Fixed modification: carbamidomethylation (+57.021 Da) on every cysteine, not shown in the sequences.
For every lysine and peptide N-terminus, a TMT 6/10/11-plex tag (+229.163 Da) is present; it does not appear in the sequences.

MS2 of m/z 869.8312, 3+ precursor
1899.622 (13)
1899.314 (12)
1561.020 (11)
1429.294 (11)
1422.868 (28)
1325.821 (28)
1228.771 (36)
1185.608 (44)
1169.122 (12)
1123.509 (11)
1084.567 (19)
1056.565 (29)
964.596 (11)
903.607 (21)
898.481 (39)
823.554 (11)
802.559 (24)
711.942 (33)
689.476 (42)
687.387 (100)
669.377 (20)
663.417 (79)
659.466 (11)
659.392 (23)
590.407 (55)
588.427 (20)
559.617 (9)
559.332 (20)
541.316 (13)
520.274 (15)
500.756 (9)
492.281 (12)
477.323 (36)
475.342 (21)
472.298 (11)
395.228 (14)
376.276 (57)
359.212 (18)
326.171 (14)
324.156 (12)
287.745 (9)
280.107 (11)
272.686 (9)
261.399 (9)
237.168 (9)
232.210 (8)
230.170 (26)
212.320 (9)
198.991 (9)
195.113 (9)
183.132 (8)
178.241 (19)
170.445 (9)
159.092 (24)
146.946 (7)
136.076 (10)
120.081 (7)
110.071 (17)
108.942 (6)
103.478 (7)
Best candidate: EISQPNWTPPPEVTLVLTK (confidence 99%)
Error: -0.3 ppm; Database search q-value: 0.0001; Protein match: Protein disulfide-isomerase (PDIA4, A0ABI8A4T8); Protein positions: 316-334; Organism: Felis catus; Precursor neutral mass: 2606.472 Da; Stretches of unproven order: P5-N6, P11-V13
Fragment assignments: 159.092 is imm(W); 195.113 is internal PP; 230.170 is tag ion; 324.156 is internal PPE; 326.171 is internal PEV; 359.212 is b1; 376.276 is y1; 472.298 is b2; 477.323 is y2; 520.274 is internal PPPEV; 541.316 is b3-H2O; 559.332 is b3; 590.407 is y3; 659.392 is a4; 663.417 is y10++; 669.377 is b4-H2O; 687.387 is b4; 689.476 is y4; 711.942 is y11++; 802.559 is y5; 898.481 is b6; 903.607 is y6; 1056.565 is a7; 1084.567 is b7; 1185.608 is b8; 1228.771 is y9; 1325.821 is y10; 1422.868 is y11

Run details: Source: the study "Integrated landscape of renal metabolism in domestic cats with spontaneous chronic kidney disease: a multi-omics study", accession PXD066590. Sample source (organism): Felis catus. The sample: material: kidney medulla. Digestion protease: trypsin. Mass spectrometer: Orbitrap Fusion Lumos.